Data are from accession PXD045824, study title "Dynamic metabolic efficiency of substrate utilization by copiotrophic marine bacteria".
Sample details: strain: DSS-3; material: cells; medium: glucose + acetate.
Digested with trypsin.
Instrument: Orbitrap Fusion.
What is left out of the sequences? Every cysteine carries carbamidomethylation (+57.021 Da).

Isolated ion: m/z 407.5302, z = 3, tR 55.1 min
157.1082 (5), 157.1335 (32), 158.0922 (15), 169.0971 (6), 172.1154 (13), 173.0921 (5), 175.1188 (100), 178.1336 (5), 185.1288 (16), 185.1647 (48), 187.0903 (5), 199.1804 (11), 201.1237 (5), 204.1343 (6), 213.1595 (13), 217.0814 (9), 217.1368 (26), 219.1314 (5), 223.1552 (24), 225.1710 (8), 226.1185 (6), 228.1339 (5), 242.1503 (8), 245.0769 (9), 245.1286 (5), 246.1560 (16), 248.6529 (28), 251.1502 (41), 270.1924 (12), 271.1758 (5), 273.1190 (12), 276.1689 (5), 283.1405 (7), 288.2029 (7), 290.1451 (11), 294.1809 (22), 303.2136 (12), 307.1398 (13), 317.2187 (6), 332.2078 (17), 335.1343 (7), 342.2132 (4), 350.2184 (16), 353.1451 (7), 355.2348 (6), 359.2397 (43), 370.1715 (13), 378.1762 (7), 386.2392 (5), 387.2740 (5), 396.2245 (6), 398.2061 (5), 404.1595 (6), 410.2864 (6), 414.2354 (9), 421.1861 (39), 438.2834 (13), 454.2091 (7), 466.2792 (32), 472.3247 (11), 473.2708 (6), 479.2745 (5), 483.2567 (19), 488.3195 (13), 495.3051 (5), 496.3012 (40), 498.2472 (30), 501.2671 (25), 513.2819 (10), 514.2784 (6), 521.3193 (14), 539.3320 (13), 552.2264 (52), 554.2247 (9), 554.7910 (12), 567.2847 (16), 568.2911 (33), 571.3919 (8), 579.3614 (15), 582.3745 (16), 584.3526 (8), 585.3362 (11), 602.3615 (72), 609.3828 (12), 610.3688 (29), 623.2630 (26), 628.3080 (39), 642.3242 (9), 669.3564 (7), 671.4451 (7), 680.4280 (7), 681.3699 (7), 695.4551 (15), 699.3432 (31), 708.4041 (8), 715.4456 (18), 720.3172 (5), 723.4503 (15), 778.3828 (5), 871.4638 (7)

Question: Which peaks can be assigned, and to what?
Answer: y1 +R at 175.1188 | y2 +D at 290.1451 | y3 +M at 421.1861 | y4 +M at 552.2264 | y5 +A at 623.2630 | y6 +P at 720.3172 | b4 at 414.2354 | b5 +S at 501.2671 | b7 +PA at 669.3564 | y1-18 at 157.1082 | y1-17 at 158.0922 | y2-17 at 273.1190 | y3-17 at 404.1595 | b2-18 at 226.1185 | b3-18 at 283.1405 | b4-18 at 396.2245 | b5-18 at 483.2567 | a4 at 386.2392 | a5 at 473.2708

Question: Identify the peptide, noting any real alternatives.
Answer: DKGLSPAMMDR
P(correct): 99%
Looks chimeric with: RLPATALHLAR, 3+, precursor 406.92. Ions: y2 at 246.1560 | b2 at 270.1924 | y3 at 359.2397 | b4 at 438.2834 | y4 at 496.3012 | b5 at 539.3320 | y5 at 609.3828 | b6 at 610.3688 | b7 at 723.4503